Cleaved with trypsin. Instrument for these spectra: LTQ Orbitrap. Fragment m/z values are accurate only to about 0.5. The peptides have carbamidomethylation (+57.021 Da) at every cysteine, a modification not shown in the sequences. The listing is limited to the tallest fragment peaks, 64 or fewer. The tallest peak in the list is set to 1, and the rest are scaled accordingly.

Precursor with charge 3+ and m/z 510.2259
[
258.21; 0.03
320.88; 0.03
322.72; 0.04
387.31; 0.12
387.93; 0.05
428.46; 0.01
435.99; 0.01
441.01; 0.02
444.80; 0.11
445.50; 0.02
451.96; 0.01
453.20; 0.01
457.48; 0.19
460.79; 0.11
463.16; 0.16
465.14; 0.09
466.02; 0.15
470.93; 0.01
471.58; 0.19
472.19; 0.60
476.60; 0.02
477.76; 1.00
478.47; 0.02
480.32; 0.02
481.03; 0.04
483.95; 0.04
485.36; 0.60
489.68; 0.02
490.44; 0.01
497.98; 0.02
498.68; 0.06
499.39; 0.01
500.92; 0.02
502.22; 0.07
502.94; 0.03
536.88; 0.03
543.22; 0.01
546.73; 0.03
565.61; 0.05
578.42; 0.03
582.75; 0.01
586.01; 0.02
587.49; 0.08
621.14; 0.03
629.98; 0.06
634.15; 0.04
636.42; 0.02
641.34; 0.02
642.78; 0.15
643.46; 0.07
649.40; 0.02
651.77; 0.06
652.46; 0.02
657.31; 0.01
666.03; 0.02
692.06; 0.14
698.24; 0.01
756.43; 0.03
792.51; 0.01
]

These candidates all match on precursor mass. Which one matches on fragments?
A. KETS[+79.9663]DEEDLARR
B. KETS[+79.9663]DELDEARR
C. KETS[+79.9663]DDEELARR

C: KETS[+79.9663]DDEELARR. Counting the matched b and y ions gives 8 for A, 8 for B and 10 for C.

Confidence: fairly high
Close rivals: KET[+79.9663]SDDEELARR	very low
Assigned peaks, assuming the first:
387.31 y6++
444.80 y7++ +D
502.22 y8++ +D
641.34 b5
536.88 y9-H3PO4++
587.49 y10-H3PO4++
651.77 y11-H3PO4++
692.06 y11-H2O++
477.76 precursor-H3PO4+++